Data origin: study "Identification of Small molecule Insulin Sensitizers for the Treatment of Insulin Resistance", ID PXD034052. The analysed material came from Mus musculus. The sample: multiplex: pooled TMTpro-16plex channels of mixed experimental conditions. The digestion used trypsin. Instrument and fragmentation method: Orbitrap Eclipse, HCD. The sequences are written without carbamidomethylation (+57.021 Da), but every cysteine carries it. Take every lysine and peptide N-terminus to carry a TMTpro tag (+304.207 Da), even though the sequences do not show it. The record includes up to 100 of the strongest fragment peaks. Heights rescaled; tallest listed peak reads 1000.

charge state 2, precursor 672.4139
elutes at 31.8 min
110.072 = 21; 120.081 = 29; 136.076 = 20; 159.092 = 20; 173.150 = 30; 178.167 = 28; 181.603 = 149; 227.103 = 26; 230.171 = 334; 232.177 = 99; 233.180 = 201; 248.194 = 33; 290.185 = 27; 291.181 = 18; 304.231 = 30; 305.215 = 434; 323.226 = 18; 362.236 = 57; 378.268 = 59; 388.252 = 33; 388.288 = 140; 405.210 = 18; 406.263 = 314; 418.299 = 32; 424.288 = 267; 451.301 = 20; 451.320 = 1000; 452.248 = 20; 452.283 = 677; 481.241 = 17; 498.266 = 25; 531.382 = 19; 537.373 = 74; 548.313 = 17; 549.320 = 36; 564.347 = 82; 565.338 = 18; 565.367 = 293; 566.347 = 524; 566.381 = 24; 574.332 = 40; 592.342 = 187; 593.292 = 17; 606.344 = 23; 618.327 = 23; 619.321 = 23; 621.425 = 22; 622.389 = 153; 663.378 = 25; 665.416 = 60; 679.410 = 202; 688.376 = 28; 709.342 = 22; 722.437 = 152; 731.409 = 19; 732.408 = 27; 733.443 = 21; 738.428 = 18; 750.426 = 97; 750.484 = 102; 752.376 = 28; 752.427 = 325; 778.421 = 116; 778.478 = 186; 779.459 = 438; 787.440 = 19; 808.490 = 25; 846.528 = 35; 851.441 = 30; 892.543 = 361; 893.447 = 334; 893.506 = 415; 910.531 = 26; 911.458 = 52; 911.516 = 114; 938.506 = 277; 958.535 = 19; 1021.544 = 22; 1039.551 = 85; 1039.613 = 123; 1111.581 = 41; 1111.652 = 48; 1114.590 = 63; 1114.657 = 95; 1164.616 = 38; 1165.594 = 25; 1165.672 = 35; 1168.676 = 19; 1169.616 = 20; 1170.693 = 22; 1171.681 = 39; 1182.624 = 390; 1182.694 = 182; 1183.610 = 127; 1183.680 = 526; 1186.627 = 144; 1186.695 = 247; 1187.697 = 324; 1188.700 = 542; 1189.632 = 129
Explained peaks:
y1: 451.32
y2: 566.35
y3: 665.42
y4: 722.44
y5: 779.46
y6: 892.54
b1: 452.28
b2: 565.37
b3: 622.39
b4: 679.41
b5: 778.48
b6: 893.51
y2-NH3: 549.32
a1: 424.29
a2: 537.37
a5: 750.48
immonium F: 120.08
cleaved tag: 305.22
Interpretation: FLGGVDK
How sure: 99%
Formula: C50[13C]14H104N10[15N]4O16
Monoisotopic mass: 1342.8106 Da
Explained intensity: 43%
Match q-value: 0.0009
From protein: ADP/ATP translocase 2 (Slc25a5, P51881)
Precursor neutral mass: 1342.813 Da
Peptide ends: one end was not made by the enzyme